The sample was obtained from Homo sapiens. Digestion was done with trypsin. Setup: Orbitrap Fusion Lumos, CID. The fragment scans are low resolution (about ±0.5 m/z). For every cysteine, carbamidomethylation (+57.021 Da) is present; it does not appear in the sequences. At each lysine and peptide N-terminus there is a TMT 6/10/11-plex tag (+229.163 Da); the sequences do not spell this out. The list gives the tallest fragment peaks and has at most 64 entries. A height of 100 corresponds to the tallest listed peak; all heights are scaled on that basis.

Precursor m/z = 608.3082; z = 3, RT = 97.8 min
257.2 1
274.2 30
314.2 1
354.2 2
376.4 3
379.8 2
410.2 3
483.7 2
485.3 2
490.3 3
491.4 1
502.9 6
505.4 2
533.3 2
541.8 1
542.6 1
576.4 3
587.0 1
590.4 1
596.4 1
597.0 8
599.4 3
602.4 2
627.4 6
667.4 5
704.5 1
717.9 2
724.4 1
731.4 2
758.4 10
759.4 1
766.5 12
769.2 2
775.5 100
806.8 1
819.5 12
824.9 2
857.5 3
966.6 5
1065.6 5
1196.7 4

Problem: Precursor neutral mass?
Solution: 1821.903 Da, the result of (m/z minus 1.00728) times 3.

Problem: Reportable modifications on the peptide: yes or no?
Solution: None.

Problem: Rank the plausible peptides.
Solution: QFAQDFVMHTDVR (prob. 0.99)

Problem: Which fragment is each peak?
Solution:
274.2 y(2)+
379.8 y(6)++
490.3 y(4)+
491.4 y(4)+ M+1
502.9 y(8)++
505.4 b(2)+
533.3 b(7)++
576.4 b(3)+
627.4 y(5)+
667.4 b(9)++
758.4 y(6)+
759.4 y(6)+ M+1
766.5 b(11)-H2O++
775.5 b(11)++
819.5 b(5)+
857.5 y(7)+
966.6 b(6)+
1065.6 b(7)+
1196.7 b(8)+

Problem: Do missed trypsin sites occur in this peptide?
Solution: Missed sites: 0.

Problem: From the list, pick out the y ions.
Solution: y2, y4, y5, y6, y7 and y8.

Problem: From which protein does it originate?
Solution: Protein arginine N-methyltransferase 3 (PRMT3, O60678), residues 188 to 200.

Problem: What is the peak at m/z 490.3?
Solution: The peak at m/z 490.3 is assigned to y(4)+, which represents the last 4 residues (TDVR), charge 1+.